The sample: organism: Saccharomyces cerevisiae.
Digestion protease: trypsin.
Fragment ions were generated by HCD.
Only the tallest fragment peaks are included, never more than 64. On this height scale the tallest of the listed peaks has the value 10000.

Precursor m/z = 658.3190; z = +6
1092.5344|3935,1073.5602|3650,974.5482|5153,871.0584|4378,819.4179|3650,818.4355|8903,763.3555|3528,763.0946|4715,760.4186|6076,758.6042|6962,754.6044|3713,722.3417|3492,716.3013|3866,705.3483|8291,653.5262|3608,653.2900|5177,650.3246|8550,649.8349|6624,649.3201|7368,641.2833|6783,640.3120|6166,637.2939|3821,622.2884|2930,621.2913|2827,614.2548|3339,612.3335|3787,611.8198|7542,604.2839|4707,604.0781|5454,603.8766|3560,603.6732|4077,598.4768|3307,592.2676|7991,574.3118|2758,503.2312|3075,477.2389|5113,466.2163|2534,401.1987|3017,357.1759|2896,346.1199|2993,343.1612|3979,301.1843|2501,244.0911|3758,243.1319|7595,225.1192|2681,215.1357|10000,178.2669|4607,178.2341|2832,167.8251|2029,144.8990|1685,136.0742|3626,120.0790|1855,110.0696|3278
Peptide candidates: {"HDLHLGQELTESTVNHTNHSDDELPGHLLLDSGASR": "probable, 90%"}
Mods: none; Chemical formula: C165H258N52O61; Calculated mass: 3943.8685 Da; Precursor mass error: +0.5 ppm; Backbone bonds with an ion: 9 of 35; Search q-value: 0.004; Neutral mass: 3943.870 Da; Order not fixed by the main ion series: H1-H4, L5-G6, E8-N18, H19-L24, P25-L28, S32-R36
Peak labels: [(477.2389, "y5"), (592.2676, "y6"), (705.3483, "y7"), (818.4355, "y8"), (611.8198, "y12++"), (640.3120, "y18+++"), (503.2312, "b4"), (225.1192, "b6+++"), (401.1987, "b7++"), (722.3417, "b13-H2O++"), (110.0696, "imm. H")]